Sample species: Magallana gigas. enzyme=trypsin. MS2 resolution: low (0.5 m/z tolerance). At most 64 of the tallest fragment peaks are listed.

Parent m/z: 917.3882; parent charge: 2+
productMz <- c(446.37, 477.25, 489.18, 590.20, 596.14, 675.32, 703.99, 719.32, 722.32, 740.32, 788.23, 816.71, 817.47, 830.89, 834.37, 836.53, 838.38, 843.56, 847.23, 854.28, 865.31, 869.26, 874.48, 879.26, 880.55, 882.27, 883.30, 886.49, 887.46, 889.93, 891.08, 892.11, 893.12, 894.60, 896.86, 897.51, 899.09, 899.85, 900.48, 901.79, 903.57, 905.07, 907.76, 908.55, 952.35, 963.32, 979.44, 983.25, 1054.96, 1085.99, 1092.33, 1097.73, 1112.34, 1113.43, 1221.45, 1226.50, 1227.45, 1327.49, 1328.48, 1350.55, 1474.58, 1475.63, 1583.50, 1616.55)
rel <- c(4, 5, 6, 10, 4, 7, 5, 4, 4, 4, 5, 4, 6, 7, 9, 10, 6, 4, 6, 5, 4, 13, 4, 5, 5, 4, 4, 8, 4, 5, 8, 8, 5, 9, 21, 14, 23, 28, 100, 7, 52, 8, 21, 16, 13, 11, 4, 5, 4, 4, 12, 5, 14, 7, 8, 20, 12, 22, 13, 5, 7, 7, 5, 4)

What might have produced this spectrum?
SGNTFTNC(+57.02)NYNDEVAK (0.99)

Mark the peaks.
446.37 -> y4, 489.18 -> b5-18, 590.20 -> b6-18, 675.32 -> y6, 722.32 -> b7, 788.23 -> y13^2, 836.53 -> y14-18^2, 838.38 -> y7, 854.28 -> a8, 865.31 -> b8-17, 882.27 -> b8, 952.35 -> y8, 979.44 -> b9-17, 1112.34 -> y9, 1113.43 -> y9 13C, 1226.50 -> y10, 1227.45 -> y10 13C, 1327.49 -> y11, 1328.48 -> y11 13C, 1474.58 -> y12, 1475.63 -> y12 13C, 1616.55 -> b14

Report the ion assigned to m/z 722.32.
The ion b7 accounts for m/z 722.32: the first 7 residues (SGNTFTN), charge 1+.